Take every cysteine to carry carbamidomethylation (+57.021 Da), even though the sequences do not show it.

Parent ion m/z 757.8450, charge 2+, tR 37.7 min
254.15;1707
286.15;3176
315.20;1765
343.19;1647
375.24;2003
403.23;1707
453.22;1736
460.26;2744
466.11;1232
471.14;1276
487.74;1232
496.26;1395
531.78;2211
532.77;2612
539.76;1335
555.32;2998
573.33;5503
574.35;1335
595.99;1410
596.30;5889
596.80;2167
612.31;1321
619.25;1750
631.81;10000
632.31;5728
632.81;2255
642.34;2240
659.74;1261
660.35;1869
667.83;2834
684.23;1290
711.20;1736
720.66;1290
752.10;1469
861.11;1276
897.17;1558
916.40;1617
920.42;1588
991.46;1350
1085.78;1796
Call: MTAVGLSEMAAEAAY [very strong, 99%]
Formula: C64H103N15O23S2
Theoretical neutral mass: 1513.6793 Da
Precursor error: -2.5 ppm
Intensity explained: 31%
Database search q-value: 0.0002
Source protein: Diablo IAP-binding mitochondrial protein (DIABLO, Q9NR28)
Location: 158-172
Species: Homo sapiens
Residues the ladder does not order: M1-V4, E8-M9, E12-Y15
Fragment assignments:
453.22,y4
403.23,b4
460.26,b5
573.33,b6
660.35,b7
920.42,b9
991.46,b10
286.15,b3-18
555.32,b6-18
642.34,b7-18
375.24,a4
574.35,b6+i

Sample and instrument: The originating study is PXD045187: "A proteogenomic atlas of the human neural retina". Species sampled: Homo sapiens. Recorded for this sample: material: neural retina; clinical group: healthy (no visual impairment). Digestion protease: chymotrypsin. Note that the instrument was timsTOF Pro 2. The fragment scans are low resolution (about ±0.5 m/z).